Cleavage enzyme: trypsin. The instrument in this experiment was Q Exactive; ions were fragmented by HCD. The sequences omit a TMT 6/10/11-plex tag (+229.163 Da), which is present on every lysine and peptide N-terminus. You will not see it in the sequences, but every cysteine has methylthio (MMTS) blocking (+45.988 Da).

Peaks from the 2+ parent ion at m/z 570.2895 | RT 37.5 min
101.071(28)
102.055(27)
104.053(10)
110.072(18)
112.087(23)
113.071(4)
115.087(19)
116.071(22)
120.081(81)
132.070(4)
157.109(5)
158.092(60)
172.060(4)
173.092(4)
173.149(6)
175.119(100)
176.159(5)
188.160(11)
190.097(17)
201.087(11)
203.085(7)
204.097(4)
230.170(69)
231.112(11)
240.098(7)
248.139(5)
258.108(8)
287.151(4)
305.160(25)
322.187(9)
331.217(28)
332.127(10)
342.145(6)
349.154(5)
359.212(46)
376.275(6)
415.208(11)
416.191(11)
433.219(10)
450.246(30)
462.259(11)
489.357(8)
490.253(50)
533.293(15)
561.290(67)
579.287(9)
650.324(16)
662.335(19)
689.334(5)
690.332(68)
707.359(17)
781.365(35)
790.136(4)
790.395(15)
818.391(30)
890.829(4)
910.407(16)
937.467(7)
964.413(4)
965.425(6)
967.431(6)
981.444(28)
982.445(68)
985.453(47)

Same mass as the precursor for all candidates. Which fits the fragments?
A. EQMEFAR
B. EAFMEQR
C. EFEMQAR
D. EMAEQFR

EMAEQFR, candidate D. Looking at matched b and y ions, we get 3 for A, 3 for B, 3 for C and 11 for D.

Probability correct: 99%
Fragment matches: 175.12 -> y1; 322.19 -> y2; 450.25 -> y3; 579.29 -> y4; 650.32 -> y5; 781.37 -> y6; 359.21 -> b1; 490.25 -> b2; 561.29 -> b3; 690.33 -> b4; 818.39 -> b5; 157.11 -> y1-H2O; 158.09 -> y1-NH3; 305.16 -> y2-NH3; 433.22 -> y3-NH3; 331.22 -> a1; 462.26 -> a2; 533.29 -> a3; 662.34 -> a4; 790.40 -> a5; 173.09 -> internal-AE-CO; 201.09 -> internal-AE; 203.09 -> internal-MA; 240.10 -> internal-EQ-H2O; 258.11 -> internal-EQ; 332.13 -> internal-MAE; 101.07 -> immonium Q; 102.06 -> immonium E; 104.05 -> immonium M; 112.09 -> immonium R-NH3; 120.08 -> immonium F; 230.17 -> whole tag